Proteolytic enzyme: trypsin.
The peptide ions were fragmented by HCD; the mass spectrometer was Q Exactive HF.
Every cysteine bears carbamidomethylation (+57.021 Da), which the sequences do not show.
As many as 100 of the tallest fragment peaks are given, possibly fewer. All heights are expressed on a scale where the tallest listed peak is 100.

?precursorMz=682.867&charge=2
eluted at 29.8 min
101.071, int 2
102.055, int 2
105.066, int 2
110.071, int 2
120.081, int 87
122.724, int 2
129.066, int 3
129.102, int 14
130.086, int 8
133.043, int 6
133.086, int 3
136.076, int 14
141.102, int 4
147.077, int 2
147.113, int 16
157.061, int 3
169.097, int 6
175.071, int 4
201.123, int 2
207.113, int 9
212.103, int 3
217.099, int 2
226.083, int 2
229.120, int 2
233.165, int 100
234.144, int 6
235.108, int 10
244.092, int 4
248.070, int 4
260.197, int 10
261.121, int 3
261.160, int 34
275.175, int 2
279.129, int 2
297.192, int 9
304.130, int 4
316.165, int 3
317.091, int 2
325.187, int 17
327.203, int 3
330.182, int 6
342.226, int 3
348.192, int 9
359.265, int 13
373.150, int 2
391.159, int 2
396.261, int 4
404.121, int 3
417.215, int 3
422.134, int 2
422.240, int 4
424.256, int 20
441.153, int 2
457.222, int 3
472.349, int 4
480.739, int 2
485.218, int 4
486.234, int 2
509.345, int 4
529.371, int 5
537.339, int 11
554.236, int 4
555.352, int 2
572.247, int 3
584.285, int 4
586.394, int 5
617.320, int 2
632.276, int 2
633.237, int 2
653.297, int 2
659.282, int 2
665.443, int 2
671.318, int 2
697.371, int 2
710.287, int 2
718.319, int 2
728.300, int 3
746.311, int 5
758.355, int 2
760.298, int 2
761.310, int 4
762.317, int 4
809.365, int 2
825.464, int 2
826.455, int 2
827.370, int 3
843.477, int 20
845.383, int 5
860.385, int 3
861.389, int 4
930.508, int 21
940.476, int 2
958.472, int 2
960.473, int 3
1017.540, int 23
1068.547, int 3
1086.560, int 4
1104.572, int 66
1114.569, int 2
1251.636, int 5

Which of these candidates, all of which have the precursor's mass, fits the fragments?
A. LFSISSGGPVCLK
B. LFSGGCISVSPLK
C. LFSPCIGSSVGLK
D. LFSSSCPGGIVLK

D = LFSSSCPGGIVLK. Tally of matched b and y ions: 7 for A, 7 for B, 7 for C and 15 for D.

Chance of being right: 99%
Peak identities: F immonium = 120.081, y1-H2O = 129.102, y1-NH3 = 130.086, C(cam) immonium = 133.043, internal-SS-CO = 147.077, y1 = 147.113, internal-SS-H2O = 157.061, internal-SS = 175.071, internal-FS-CO = 207.113, internal-PGG = 212.103, internal-FS-H2O = 217.099, a2 = 233.165, internal-FS = 235.108, internal-SC = 248.070, y2 = 260.197, b2 = 261.160, internal-PGGI = 325.187, internal-GGIV = 327.203, b3-H2O = 330.182, y7^2 = 342.226, b3 = 348.192, y3 = 359.265, b4-H2O = 417.215, internal-SSSC = 422.134, y8^2 = 422.240, internal-PGGIV = 424.256, y4 = 472.349, y5 = 529.371, internal-PGGIVL = 537.339, y6 = 586.394, y12-H2O^2 = 617.320, y8-NH3 = 826.455, y8 = 843.477, y9 = 930.508, y10 = 1017.540, y11-H2O = 1086.560, y11 = 1104.572, y12 = 1251.636